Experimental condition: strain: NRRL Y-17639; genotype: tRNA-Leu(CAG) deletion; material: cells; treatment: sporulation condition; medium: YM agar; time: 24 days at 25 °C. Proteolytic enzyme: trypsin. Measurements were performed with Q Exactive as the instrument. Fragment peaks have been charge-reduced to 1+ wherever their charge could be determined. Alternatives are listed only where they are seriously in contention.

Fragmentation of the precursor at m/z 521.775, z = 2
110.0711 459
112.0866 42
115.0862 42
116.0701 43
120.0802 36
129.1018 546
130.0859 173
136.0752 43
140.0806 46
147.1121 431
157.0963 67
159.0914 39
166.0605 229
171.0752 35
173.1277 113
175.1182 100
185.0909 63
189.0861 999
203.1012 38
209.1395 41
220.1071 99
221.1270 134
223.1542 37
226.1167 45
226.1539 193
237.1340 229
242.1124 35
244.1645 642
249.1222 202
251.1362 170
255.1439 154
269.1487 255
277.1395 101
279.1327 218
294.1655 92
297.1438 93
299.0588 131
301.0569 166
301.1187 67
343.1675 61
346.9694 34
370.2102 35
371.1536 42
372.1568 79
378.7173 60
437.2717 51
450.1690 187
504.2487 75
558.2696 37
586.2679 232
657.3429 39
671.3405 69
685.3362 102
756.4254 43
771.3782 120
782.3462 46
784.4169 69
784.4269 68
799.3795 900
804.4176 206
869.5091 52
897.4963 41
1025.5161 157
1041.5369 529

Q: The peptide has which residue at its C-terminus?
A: Lysine [K].

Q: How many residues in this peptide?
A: 8 residues in total.

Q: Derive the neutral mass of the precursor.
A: It is 1041.535 Da, since (m/z − 1.00728) × 2 gives that value.

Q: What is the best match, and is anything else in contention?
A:
1) HRYEVNPK (prob. 95%)

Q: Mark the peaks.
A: y1 at 147.1121, y2 at 244.1645, b2 at 294.1655, b4 at 586.2679, b5 at 685.3362, b6 at 799.3795, y1-H2O at 129.1018, y1-NH3 at 130.0859, y2-H2O at 226.1539, b2-NH3 at 277.1395, b6-NH3 at 782.3462, a5 at 657.3429, H immonium at 110.0711, R-NH3 immonium at 112.0866, Y immonium at 136.0752